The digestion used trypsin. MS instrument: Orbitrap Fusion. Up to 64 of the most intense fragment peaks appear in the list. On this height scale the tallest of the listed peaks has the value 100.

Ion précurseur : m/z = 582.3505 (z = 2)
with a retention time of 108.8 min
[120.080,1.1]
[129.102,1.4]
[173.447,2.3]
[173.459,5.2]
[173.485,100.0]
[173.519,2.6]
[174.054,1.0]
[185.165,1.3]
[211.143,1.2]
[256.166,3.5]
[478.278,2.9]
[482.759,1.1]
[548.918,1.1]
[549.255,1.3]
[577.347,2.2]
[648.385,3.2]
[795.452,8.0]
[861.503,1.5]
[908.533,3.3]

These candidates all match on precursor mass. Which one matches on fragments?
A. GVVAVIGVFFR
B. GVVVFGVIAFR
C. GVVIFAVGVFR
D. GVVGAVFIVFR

C
The counts of b and y ions that match are 2 for A, 2 for B, 6 for C and 2 for D.

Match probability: 0.99
Peak annotations: y4 = 478.28 | y5 = 577.35 | y6 = 648.39 | y7 = 795.45 | y8 = 908.53 | b3 = 256.17 | a2 = 129.10 | imm(F) = 120.08